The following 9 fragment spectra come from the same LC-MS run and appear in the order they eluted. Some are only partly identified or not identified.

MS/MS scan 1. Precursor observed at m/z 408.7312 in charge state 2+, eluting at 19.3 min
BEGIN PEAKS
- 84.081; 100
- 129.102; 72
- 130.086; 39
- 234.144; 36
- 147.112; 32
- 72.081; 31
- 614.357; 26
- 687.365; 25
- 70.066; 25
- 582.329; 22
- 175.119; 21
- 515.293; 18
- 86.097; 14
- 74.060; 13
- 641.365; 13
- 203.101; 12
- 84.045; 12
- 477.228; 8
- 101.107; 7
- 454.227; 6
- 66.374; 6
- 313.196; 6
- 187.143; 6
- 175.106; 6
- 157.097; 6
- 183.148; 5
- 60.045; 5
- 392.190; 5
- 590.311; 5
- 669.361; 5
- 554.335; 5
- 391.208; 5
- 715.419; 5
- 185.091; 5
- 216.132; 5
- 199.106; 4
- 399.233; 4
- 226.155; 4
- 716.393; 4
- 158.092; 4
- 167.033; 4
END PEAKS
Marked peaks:
y1	147.11
y4	515.29
y5	614.36
y6	715.42
b2	203.10
y1-H2O	129.10
y1-NH3	130.09
y2-H2O	226.16
b2-H2O	185.09
a1	74.06
a2	175.11
imm. P	70.07
imm. V	72.08
imm. K-NH3	84.08
imm. K	101.11
Call: TTVDRPK (moderate, 80%)

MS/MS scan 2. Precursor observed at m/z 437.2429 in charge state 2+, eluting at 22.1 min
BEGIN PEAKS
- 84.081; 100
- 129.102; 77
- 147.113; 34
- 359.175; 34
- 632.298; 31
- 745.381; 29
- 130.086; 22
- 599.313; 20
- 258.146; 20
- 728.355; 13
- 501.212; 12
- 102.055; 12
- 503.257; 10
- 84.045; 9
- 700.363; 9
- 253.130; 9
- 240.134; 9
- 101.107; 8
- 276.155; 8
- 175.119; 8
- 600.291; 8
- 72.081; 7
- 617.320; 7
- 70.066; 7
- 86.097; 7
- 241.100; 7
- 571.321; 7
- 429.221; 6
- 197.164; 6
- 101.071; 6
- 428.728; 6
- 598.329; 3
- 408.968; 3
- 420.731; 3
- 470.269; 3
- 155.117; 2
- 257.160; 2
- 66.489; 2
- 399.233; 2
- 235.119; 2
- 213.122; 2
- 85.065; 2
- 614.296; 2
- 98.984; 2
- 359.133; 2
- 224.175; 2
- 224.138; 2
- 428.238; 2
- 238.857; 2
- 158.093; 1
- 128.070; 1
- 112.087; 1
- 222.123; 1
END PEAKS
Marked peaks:
y1	147.11
y5	617.32
y6	745.38
b2	257.16
b5	599.31
y1-H2O	129.10
y1-NH3	130.09
y2-NH3	258.15
y5-NH3	600.29
y6-NH3	728.36
b2-NH3	240.13
a1	101.11
a5	571.32
p-H2O^2	428.24
p-NH3^2	428.73
imm. Q-NH3	84.05
imm. K-NH3	84.08
imm. L/I	86.10
imm. Q	101.07
Call: KQNDLQK (low, 40%); KGANINEK (very low, 30%)
Different peptides fit this precursor.

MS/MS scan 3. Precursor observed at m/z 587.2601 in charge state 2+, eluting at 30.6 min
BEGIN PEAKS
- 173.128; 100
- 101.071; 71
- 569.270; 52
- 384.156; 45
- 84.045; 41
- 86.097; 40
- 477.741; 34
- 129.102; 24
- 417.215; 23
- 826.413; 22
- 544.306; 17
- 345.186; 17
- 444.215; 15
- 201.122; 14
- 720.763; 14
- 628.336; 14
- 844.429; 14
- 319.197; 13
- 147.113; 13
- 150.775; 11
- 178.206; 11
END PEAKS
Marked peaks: no assignments
Call: not identified

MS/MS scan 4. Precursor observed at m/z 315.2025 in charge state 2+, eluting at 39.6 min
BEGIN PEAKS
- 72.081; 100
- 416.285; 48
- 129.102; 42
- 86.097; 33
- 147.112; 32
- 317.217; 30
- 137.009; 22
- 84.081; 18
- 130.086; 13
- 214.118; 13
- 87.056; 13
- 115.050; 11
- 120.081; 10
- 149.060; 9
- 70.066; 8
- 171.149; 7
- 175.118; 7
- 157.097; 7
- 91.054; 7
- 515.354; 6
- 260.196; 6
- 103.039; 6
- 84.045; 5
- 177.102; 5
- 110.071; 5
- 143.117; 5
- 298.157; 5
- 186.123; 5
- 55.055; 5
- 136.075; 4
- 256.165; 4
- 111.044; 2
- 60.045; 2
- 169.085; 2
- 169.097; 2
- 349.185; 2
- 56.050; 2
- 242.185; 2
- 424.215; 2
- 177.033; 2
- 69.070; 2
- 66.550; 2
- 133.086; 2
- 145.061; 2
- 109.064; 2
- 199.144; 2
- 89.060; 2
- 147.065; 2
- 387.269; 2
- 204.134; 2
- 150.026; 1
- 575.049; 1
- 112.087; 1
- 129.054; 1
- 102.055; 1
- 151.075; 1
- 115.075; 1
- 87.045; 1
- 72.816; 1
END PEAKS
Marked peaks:
y1	147.11
y2	260.20
y3	317.22
y4	416.29
y5	515.35
b2	115.05
b3	214.12
y1-H2O	129.10
y1-NH3	130.09
y2-H2O	242.19
a2	87.06
a3	186.12
int GV	157.10
int VV-CO	171.15
int VV	199.14
int GVV	256.17
imm. V	72.08
imm. K-NH3	84.08
imm. L/I	86.10
Call: GGVVGIK (moderate, 80%)

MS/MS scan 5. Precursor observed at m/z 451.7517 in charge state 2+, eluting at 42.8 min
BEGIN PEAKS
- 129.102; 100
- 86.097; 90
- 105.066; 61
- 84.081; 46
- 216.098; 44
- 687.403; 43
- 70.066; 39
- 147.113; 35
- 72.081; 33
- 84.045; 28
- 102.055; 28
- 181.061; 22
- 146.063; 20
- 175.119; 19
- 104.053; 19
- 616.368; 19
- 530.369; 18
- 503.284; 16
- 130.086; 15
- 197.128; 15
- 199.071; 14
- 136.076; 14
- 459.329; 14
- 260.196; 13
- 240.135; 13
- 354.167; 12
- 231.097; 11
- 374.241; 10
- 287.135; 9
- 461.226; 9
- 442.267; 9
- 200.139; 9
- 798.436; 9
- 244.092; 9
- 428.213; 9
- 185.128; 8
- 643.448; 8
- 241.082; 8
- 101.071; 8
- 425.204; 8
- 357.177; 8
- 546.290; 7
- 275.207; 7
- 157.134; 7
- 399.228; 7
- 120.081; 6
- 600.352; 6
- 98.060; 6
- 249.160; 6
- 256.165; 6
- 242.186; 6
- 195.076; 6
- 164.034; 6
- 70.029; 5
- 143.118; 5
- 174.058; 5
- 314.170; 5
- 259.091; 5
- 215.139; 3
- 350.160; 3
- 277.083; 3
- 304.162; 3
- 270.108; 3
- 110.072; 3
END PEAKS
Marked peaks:
y1	147.11
y2	260.20
y3	374.24
y4	503.28
y5	616.37
y6	687.40
b2	216.10
b3	287.14
y1-H2O	129.10
y1-NH3	130.09
y2-H2O	242.19
y7-NH3	798.44
y7-H2O^2	399.23
b2-NH3	199.07
b3-NH3	270.11
int ALE	314.17
int LEN	357.18
int ALEN	428.21
imm. E-H2O	84.05
imm. K-NH3	84.08
imm. L/I	86.10
imm. Q	101.07
imm. E	102.06
Call: SQALENIK (high, 95%)
Share of listed intensity explained: 54% | Bond coverage: 6 of 7

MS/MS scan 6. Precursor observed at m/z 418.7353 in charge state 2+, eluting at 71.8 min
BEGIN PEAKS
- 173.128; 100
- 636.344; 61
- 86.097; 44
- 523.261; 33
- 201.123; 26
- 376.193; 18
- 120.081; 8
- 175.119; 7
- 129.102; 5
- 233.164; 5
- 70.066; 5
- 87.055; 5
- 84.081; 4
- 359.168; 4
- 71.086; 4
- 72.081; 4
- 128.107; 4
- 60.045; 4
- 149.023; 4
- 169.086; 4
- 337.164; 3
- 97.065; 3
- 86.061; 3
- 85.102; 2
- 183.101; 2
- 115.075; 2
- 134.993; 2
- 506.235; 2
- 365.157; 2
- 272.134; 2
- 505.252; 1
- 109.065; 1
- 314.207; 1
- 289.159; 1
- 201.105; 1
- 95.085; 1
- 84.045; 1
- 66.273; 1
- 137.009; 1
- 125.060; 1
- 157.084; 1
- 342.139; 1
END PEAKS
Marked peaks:
y1	175.12
y2	289.16
y3	376.19
y4	523.26
y5	636.34
b2	201.12
b3	314.21
y2-NH3	272.13
y3-NH3	359.17
y4-H2O	505.25
y4-NH3	506.24
a1	60.05
a2	173.13
imm. L/I	86.10
imm. N	87.06
imm. F	120.08
Call: SILFSNR (high, 85%)
Share of listed intensity explained: 83% | Bond coverage: 5 of 6

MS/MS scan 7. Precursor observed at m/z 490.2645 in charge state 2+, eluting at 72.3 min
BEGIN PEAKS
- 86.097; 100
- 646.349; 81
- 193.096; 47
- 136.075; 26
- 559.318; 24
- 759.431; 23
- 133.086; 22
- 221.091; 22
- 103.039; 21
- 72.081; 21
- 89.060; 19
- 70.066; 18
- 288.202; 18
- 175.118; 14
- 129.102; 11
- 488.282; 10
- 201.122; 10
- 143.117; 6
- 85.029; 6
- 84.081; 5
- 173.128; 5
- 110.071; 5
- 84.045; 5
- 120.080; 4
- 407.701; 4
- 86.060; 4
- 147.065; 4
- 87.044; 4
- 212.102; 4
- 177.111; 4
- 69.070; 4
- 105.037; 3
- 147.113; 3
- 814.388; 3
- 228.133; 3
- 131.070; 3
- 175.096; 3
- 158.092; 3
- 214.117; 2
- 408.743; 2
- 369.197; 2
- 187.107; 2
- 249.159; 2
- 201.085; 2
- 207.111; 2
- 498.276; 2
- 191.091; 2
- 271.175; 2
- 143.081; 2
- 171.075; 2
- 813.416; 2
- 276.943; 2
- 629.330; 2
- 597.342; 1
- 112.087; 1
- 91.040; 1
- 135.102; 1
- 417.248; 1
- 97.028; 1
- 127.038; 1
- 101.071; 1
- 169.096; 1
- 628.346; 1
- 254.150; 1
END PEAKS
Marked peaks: no assignments
Call: unidentified

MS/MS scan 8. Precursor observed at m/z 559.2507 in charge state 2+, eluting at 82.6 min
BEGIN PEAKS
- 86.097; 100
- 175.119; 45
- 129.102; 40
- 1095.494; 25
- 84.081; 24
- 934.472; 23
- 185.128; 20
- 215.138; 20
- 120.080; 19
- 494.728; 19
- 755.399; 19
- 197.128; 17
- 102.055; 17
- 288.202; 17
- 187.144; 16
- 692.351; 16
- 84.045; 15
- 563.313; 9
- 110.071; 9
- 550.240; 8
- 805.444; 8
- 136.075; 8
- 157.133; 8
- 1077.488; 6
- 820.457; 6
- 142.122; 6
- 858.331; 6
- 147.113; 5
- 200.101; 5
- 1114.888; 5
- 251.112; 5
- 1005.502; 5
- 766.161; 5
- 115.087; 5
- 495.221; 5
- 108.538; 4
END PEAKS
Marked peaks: no assignments
Call: unassigned

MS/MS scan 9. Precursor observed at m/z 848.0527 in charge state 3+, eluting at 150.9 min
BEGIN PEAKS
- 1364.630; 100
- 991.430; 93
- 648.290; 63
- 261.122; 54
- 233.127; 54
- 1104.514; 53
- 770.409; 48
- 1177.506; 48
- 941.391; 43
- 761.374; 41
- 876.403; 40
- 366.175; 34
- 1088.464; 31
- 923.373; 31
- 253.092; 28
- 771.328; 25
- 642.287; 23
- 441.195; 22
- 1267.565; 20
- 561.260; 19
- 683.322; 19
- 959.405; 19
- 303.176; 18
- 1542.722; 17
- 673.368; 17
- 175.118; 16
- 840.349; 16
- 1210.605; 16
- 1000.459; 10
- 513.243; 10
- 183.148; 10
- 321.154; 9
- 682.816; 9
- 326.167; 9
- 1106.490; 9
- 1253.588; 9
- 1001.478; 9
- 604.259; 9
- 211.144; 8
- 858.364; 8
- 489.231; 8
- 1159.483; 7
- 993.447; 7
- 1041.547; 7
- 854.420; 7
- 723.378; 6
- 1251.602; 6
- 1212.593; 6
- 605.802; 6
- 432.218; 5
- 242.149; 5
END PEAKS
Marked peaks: no assignments
Call: none found

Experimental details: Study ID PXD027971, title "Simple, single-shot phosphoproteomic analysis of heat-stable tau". The study covers Macaca mulatta and Rattus norvegicus. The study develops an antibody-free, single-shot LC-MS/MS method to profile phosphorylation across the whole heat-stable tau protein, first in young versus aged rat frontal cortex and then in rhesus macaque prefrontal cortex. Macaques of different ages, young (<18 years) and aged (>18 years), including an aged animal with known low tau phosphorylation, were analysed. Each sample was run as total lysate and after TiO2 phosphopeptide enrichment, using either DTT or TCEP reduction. Proteolysis was carried out with trypsin. Measured on Q Exactive.